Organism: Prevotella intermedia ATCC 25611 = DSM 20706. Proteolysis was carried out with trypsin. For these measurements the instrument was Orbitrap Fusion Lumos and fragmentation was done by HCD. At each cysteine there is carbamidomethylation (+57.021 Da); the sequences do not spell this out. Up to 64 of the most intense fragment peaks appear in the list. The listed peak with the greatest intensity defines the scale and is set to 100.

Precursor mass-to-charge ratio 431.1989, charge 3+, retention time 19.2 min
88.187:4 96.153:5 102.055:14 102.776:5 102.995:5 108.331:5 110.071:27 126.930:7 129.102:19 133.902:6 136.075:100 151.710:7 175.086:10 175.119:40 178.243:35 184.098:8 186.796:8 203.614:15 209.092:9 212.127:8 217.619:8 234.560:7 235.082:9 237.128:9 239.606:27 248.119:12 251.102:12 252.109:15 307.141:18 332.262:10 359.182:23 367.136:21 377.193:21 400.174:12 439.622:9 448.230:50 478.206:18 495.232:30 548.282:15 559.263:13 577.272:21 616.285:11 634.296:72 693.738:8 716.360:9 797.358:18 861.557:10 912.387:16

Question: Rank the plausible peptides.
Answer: KNHDYGEAW(+15.99)R (0.90)

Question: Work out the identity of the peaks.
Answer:
- imm Y, 136.075
- y5, 634.296
- y3, 448.230
- y1, 175.119
- b4, 495.232
- b4-17(2+), 239.606
- imm H, 110.071
- y2-18, 359.182
- y2, 377.193
- y4, 577.272
- int. NHD, 367.136
- b4-17, 478.206
- y6, 797.358
- y7, 912.387
- int. NH, 252.109
- imm E, 102.055
- y4-18, 559.263
- b4(2+), 248.119
- y5-18, 616.285

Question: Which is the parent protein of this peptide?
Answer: DUF1599 domain-containing protein (CLI71_05480, A0A0H5B5M1), residues 119 to 128; the same sequence is also encoded elsewhere (other genes: 3).

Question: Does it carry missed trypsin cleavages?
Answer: missed=1; after K1.

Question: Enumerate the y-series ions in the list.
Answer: y1, y2, y3, y4, y5, y6 and y7.